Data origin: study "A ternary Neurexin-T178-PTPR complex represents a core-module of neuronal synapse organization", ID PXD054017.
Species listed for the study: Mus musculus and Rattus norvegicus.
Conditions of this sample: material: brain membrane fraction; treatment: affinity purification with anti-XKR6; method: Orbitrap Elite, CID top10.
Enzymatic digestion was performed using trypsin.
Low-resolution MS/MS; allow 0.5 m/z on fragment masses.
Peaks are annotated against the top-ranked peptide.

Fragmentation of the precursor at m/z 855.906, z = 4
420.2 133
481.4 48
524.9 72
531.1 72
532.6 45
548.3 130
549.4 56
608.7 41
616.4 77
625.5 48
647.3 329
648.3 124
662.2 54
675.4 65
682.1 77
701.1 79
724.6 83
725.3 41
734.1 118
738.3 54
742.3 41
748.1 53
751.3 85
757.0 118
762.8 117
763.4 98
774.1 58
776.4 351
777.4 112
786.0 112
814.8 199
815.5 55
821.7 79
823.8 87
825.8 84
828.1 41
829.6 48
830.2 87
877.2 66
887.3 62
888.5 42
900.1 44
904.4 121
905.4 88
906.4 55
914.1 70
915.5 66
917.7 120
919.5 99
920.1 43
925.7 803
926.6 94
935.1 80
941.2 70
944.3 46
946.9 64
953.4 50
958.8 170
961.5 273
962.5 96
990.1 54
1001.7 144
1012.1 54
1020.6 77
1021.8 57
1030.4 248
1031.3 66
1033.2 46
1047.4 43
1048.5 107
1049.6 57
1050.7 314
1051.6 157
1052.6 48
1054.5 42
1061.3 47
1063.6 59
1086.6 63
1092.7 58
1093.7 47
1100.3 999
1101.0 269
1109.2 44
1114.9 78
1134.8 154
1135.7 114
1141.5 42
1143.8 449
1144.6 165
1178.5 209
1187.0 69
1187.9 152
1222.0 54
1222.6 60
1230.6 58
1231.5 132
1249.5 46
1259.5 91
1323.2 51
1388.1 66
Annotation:
  420.2 y4
  548.3 y5 +Q
  647.3 y6 +V
  776.4 y7 +E
  904.4 y8 +Q
  961.5 y9 +G
  1048.5 y10 +S
  1222.6 y12 +SS
  915.5 y17 2+
  1249.5 b10
  917.7 b15 2+
  1050.7 b17 2+ +HE
  1100.3 b18 2+ +V
  1143.8 b19 2+ +S
  762.8 b19 3+
  1187.0 b20 2+ +S
  1230.6 b21 2+ +S
  1259.5 b22 2+ +G
  1323.2 b23 2+ +Q
  925.7 b24 3+ +E
  958.8 b25 3+ +V
  1134.8 b19-H2O 2+
  1030.4 y10-H2O or y19 2+
  549.4 y5 M+1
  648.3 y6 M+1
  777.4 y7 M+1
  905.4 y8 M+1
  962.5 y9 M+1
  1049.6 y10 M+1
Best hit: KDIENQYETQITQIEHEVSSSGQEVQS(fo)SAK (uncertain, 45%); else KDIENQYETQITQIEHEVSSSGQEVQSS(fo)AK (uncertain, 40%)
From protein: Keratin, type I cytoskeletal 9 (KRT9, P35527); Protein positions: 339-368; Taxon: Homo sapiens